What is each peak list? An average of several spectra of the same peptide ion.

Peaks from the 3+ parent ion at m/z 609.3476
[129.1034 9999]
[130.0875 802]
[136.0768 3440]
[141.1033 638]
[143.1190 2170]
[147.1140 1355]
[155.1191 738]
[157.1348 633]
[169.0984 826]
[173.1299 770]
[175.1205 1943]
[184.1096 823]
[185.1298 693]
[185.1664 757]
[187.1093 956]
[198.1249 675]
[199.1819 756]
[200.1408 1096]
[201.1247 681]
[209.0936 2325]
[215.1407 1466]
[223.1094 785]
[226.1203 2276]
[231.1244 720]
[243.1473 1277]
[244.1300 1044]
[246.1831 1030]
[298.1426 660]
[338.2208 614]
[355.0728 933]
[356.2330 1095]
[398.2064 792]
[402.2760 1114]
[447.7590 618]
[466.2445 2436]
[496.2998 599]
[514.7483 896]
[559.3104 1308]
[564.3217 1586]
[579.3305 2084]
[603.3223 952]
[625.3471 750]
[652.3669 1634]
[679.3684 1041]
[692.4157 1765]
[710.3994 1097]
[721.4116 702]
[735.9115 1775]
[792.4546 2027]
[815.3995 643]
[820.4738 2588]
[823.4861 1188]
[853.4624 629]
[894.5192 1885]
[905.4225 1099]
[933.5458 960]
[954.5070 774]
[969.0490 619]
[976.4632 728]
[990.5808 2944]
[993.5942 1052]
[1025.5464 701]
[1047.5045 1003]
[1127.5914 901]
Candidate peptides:
1) NKLLTEHGIQLLGYAR (prob. 99%)
Molecular formula: C82H136N24O23
Matched intensity: 36%
Ions assigned: 136.0768 -> Y immonium, 175.1205 -> y1+, 226.1203 -> b2-NH3+, 243.1473 -> b2+, 338.2208 -> b3-H2O+, 356.2330 -> b3+, 466.2445 -> y4+, 559.3104 -> b10-NH3++, 564.3217 -> y10++, 579.3305 -> y5+, 679.3684 -> y12++, 692.4157 -> y6+, 735.9115 -> y13++, 792.4546 -> y14++, 820.4738 -> y7+, 990.5808 -> y9+

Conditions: Organism: Escherichia coli. These are HCD spectra.